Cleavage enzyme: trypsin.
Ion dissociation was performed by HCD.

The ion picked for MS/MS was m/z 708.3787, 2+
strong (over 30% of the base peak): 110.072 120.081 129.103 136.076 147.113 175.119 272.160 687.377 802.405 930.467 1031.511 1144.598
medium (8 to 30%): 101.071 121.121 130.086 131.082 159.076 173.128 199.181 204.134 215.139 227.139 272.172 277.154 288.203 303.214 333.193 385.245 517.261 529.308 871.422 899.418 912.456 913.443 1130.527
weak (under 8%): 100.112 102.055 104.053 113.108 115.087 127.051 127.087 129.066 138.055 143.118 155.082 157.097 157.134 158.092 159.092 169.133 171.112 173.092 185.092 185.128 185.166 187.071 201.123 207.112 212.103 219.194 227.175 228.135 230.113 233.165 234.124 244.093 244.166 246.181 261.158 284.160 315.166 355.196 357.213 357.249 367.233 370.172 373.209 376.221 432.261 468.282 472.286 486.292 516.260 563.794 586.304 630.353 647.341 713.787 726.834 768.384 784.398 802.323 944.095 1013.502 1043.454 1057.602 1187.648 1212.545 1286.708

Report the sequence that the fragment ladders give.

Taking the precursor at m/z 708.3787 with its charge of 2+, we get a neutral mass of 1414.743 Da.

Take water plus a proton (19.018) as the start and read the y series from the C-terminus:
y1 175.119: +156.101 = R
y2 272.172: +97.053 = P
y4 472.286: +200.114 = a gap, perhaps L/I + S, or T + V
y5 529.308: +57.022 = G
y6 630.353: +101.045 = T
y7 687.377: +57.024 = G
y8 802.405: +115.028 = a mass that would fit D
y9 930.467: +128.062 = Q
Last y ion to MH+: 485.28 = a gap (residues unknown)

b series, reading in from the N-terminus, initial value a proton (1.007):
b2 159.076: +158.069 = a gap, perhaps A + S, or G + T
b3 272.160: +113.084 = L/I
b4 385.245: +113.085 = L/I
b5 486.292: +101.047 = T
b? 1031.511: +545.219 = a gap (residues unknown)
b? 1144.598: +113.087 = L/I
Between the last b ion and the whole peptide (MH+ - H2O): 253.14 = a gap, perhaps P + R

Across the two ladders, b 1031.511 to the complement of y 472.286: 87.04 = S

That gives [158.069 Da]LLTQ[115.028 Da]GTGSLPR; these steps do not settle the rest. L = Leu or Ile.

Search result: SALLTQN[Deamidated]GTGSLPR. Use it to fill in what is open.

158.069: SA, 158.069 by calculation
115.028: N[Deamidated], 115.027 by calculation
Whole peptide: calculated 1414.742 Da, measured 1414.743.

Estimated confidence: 99%
Explained peaks:
- 101.071: Imm-Q
- 131.082: a2
- 157.134: int. AL-CO
- 158.092: y1-NH3
- 159.076: b2
- 173.128: int. SL-CO
- 175.119: y1
- 185.128: int. AL
- 199.181: int. LL-CO
- 201.123: int. SL
- 212.103: int. TQ-H2O
- 215.139: int. LT
- 227.175: int. LL
- 230.113: int. TQ
- 244.093: int. QN[Deamidated]
- 244.166: a3
- 272.160: b3
- 272.172: y2
- 355.196: int. GSLP
- 357.249: a4
- 367.233: b4-H2O
- 385.245: b4
- 468.282: b5-H2O
- 472.286: y4
- 486.292: b5
- 516.260: y10(2+)
- 529.308: y5
- 563.794: y11-H2O(2+)
- 630.353: y6
- 687.377: y7
- 768.384: b8-H2O
- 784.398: y8-H2O
- 802.405: y8
- 912.456: y9-H2O
- 913.443: y9-NH3
- 930.467: y9
- 1013.502: b11-H2O
- 1031.511: b11
- 1144.598: b12